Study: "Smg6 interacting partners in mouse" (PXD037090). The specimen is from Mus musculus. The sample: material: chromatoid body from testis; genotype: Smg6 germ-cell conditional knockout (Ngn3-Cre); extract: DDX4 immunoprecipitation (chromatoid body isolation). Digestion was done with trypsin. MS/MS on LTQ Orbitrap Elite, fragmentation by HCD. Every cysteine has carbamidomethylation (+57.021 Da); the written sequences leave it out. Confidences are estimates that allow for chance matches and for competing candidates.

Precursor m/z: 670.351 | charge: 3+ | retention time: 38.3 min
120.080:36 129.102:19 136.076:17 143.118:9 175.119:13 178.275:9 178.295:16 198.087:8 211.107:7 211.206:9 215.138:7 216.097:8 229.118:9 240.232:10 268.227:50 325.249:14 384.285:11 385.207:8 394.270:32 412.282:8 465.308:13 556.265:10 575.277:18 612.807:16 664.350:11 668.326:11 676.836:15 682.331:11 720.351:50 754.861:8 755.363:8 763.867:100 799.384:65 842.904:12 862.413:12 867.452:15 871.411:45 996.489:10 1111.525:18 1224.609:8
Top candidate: [Myristoyl]-GGSASSQLDEGKCAYIR
P(correct): 90%
Other candidates: none
Bond coverage: 12 of 16 | Protein match: Protein Niban 1 (Niban1, Q3UW53) | Position in protein: 2-18 | Species: Mus musculus | Observed mass: 2008.031 Da | Stretches of unproven order: G11-K12, C13-I16
Peak identities: y1 175.119; y5 682.331; y7 867.452; y8 996.489; y9 1111.525; y9²⁺ 556.265; y10 1224.609; y10²⁺ 612.807; y11²⁺ 676.836; y12²⁺ 720.351; y13²⁺ 763.867; y14²⁺ 799.384; y15²⁺ 842.904; y16²⁺ 871.411; b1 268.227; b2 325.249; b3 412.282; b12²⁺ 664.350; y11-NH3²⁺ 668.326; y13-H2O²⁺ 754.861; y13-NH3²⁺ 755.363; y16-H2O²⁺ 862.413; b3-H2O 394.270; b4-H2O 465.308; a1 240.232; a3 384.285; internal-SQ-H2O 198.087; internal-SQ 216.097; internal-LD 229.118; imm Y 136.076